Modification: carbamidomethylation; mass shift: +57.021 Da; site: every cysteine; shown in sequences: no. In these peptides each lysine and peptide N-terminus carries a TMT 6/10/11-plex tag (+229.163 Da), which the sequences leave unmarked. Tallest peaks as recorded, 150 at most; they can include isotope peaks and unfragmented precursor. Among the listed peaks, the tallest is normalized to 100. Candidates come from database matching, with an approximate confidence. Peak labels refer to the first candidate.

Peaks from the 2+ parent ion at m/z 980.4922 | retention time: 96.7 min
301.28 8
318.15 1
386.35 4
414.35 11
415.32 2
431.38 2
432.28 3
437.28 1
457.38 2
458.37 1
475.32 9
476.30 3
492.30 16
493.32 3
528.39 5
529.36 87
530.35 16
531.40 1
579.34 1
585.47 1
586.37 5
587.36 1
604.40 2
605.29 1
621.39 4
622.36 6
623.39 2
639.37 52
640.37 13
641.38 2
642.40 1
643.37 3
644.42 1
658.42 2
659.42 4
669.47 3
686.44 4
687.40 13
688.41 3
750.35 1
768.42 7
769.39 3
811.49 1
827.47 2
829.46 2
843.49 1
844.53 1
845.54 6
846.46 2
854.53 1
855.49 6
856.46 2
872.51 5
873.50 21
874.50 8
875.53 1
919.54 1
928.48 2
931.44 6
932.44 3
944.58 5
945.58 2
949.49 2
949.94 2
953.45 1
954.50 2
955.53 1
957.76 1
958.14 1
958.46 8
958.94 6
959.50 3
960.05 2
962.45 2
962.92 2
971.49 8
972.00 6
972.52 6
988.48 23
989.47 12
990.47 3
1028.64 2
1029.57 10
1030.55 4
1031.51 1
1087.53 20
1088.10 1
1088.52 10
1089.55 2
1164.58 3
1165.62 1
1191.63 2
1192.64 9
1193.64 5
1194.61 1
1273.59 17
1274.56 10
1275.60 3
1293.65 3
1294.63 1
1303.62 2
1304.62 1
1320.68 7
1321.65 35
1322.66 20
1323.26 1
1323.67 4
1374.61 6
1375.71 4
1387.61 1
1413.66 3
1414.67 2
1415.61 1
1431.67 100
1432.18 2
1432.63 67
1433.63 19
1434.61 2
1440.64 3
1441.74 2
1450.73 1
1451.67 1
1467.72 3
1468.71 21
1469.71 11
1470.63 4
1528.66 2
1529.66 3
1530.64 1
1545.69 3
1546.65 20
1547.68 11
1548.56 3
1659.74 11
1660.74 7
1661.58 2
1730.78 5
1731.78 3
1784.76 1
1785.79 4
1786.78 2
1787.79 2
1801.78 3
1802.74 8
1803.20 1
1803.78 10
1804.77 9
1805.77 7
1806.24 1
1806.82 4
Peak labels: b1 at 301.28; a2 at 386.35; b2 at 414.35; b2+i at 415.32; y4-17 at 475.32; y4-17+i at 476.30; y4 at 492.30; y4+i at 493.32; b3 at 529.36; b3+i at 530.35; b4 at 586.37; b4+i at 587.36; y5-18 at 621.39; y5-17 at 622.36; y5-17+i at 623.39; y5 at 639.37; y5+i at 640.37; a5 at 659.42; b5-18 at 669.47; b5 at 687.40; b5+i at 688.41; y6 at 768.42; y6+i at 769.39; a6 at 845.54; b6-18 at 855.49; b6 at 873.50; b6+i at 874.50; y7 at 931.44; y7+i at 932.44; a7 at 944.58; b7-18 at 954.50; y8 at 988.48; y8+i at 989.47; b8 at 1029.57; b8+i at 1030.55; y9 at 1087.53; b9 at 1192.64; b9+i at 1193.64; y10 at 1273.59; y10+i at 1274.56; a10 at 1293.65; b10 at 1321.65; b10+i at 1322.66; y11 at 1374.61; y11+i at 1375.71; y12-18 at 1413.66; y12 at 1431.67; b11 at 1468.71; b11+i at 1469.71; y13-17 at 1529.66; y13-17+i at 1530.64; y13 at 1546.65; y13+i at 1547.68; y14 at 1659.74; y14+i at 1660.74; b14 at 1785.79; b14+i at 1786.78
ID: AIN(+0.98)GTWVGYEFPGYR (confidence 99%)
Molecular formula: C90[13C]4H131N20[15N]O25
Mass error: -1.6 ppm
Matched intensity: 68%
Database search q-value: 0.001
Neutral mass: 1958.970 Da

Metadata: The study's record names Homo sapiens and Bos taurus. Recorded for this sample: material: eye lens; extract: tryptic peptides, high-pH reversed-phase fraction; fraction: 4. Enzymatic digestion was performed using trypsin. Setup: Orbitrap Fusion Lumos, CID. Fragment m/z values are accurate only to about 0.5.